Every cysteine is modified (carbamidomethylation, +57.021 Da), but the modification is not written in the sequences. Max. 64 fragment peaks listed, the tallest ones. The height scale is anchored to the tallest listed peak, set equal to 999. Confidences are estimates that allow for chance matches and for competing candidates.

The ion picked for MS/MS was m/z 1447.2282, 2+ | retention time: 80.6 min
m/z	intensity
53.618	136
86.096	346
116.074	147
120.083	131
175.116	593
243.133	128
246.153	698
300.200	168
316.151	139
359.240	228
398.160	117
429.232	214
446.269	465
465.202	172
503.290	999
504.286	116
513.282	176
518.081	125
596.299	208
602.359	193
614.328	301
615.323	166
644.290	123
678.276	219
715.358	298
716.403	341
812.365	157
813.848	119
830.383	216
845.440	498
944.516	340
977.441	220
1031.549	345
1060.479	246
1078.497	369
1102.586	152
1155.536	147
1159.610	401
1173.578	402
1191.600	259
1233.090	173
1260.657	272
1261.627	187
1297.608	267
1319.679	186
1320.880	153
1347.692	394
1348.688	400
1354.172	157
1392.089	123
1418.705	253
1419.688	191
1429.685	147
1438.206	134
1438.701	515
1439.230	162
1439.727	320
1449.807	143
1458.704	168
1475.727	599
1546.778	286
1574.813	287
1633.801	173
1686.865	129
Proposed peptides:
- SVIEGQTDFTIQVQSTGASVENVGSLAR [confident, 99%]
Modifications: none
Precursor error: -1.6 ppm
Cleavages seen: 24 of 27
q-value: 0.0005
From protein: C4-dicarboxylate ABC transporter substrate-binding protein (imp, I3R8S8)
Position in protein: 78-105
Stretches of unproven order: S1-V2, G5-T7
Peaks accounted for: 175.12 y1, 246.15 y2, 359.24 y3, 446.27 y4, 503.29 y5, 602.36 y6, 716.40 y7, 845.44 y8, 944.52 y9, 1031.55 y10, 1102.59 y11, 1159.61 y12, 1260.66 y13, 1347.69 y14, 1475.73 y15, 1574.81 y16, 1233.09 y24++, 1297.61 y25++, 1354.17 y26++, 429.23 b4, 715.36 b7, 830.38 b8, 977.44 b9, 1078.50 b10, 1191.60 b11, 1418.71 b13, 1546.78 b14, 1633.80 b15, 1458.70 y15-NH3, 596.30 b6-H2O, 812.37 b8-H2O, 1060.48 b10-H2O, 1173.58 b11-H2O, 1438.21 precursor-H2O++, 1438.70 precursor-NH3++, 243.13 internal IE, 316.15 internal SVE, 86.10 L/I immonium, 120.08 F immonium, 1348.69 y14 iso1

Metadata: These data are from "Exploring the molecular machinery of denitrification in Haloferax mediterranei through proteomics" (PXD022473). Taxonomy: Haloferax mediterranei ATCC 33500. Sample conditions: strain: R-4 (ATCC 33500); material: membrane fraction (detergent micelles); genotype: wild type; treatment: anaerobic with 50 mM nitrate (denitrifying); time: 6 days anaerobic incubation; medium: 20% salt water with 0.5% yeast extract; extract: Triton X-100 solubilised membrane proteins; method: reversed-phase peptide LC, positive ESI QTOF, Auto MS/MS. Protein digestion was performed with trypsin. The fragments were produced by CID.